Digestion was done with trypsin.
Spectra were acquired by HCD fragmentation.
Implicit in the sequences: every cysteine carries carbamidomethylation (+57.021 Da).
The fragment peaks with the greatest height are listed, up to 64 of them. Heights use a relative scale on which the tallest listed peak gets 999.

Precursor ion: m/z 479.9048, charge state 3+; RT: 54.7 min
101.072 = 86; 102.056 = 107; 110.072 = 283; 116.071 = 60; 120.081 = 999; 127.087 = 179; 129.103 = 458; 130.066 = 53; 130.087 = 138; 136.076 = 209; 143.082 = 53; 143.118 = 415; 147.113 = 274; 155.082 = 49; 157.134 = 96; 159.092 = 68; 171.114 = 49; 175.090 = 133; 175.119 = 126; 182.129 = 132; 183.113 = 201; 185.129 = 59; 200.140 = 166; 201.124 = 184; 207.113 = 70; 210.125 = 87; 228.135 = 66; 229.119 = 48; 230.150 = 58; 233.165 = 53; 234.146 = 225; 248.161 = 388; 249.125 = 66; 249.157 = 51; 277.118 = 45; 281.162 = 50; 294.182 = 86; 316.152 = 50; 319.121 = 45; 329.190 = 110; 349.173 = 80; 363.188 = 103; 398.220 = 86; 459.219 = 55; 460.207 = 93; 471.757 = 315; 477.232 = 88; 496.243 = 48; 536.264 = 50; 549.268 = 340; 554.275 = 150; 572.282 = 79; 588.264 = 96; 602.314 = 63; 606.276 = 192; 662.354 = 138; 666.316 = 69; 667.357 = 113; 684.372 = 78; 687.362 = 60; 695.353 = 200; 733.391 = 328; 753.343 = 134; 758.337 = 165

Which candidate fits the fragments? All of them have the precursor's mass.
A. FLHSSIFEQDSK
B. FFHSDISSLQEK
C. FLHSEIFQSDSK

FLHSSIFEQDSK, listed as A.

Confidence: 0.99
Fragment assignments: 147.113 y(1), 234.146 y(2), 349.173 y(3), 175.090 y(3)²⁺, 477.232 y(4), 606.276 y(5), 753.343 y(6), 398.220 b(3), 572.282 b(5), 129.103 y(1)-H2O, 130.087 y(1)-NH3, 459.219 y(4)-H2O, 460.207 y(4)-NH3, 588.264 y(5)-H2O, 554.275 b(5)-H2O, 667.357 b(6)-H2O, 536.264 b(9)-H2O²⁺, 233.165 a(2), 101.072 Q immonium, 102.056 E immonium, 110.072 H immonium, 120.081 F immonium
Probably co-isolated: QVALWDTK (2+, m/z 480.76): 228.135 b(2), 248.161 y(2), 363.188 y(3), 549.268 y(4), 662.354 y(5), 733.391 y(6)